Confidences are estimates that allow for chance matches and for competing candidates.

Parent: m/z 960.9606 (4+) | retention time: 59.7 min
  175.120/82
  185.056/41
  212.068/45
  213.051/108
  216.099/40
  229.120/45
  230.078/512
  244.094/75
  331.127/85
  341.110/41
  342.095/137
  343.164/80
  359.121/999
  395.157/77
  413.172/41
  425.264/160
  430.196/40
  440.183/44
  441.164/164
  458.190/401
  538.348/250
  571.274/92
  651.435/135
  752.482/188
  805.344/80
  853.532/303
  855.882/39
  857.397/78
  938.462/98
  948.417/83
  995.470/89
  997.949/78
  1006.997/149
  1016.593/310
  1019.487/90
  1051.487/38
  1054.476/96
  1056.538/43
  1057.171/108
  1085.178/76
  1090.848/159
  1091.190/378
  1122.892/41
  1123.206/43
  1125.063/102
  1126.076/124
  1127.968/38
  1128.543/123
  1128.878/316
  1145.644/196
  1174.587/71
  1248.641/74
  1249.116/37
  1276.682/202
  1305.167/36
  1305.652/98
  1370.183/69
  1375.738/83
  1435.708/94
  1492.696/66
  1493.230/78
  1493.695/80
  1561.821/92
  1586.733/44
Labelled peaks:
y(1)	175.120
b(2)-H2O	212.068
b(2)-NH3	213.051
int. TN	216.099
int. EV	229.120
b(2)	230.078
int. NE	244.094
a(3)	331.127
b(3)-H2O	341.110
b(3)-NH3	342.095
int. NEV	343.164
b(3)	359.121
y(3)	425.264
a(4)	430.196
b(4)-H2O	440.183
b(4)-NH3	441.164
b(4)	458.190
y(4)	538.348
b(5)	571.274
y(5)	651.435
y(6)	752.482
y(7)	853.532
b(8)	857.397
y(16)^2	938.462
y(25)^3	995.470
y(17)^2	1006.997
y(8)	1016.593
y(18)^2	1056.538
y(27)^3	1057.171
y(28)^3	1090.848
y(28)^3 isotope	1091.190
y(19)^2	1125.063
y(29)^3	1128.543
y(29)^3 isotope	1128.878
y(9)	1145.644
y(20)^2	1174.587
y(10)	1276.682
y(22)^2	1305.167
y(11)	1375.738
y(25)^2	1492.696
y(13)	1561.821
Assignment: DNEVLTNADMENFVHVHAQDGEVMEYTTILHLR (prob. 0.99)
Formula: C165H254N46O56S2
Theoretical neutral mass: 3839.7883 Da
Mass error: +6.5 ppm
Share of listed intensity explained: 81%
From protein: Leucine-rich repeats and immunoglobulin-like domains protein 1 (LRIG1, Q96JA1)
Species: Homo sapiens
Neutral mass: 3839.813 Da

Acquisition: The biological source of the sample is Homo sapiens. Enzyme used for proteolysis: trypsin. Precursors were fragmented using HCD.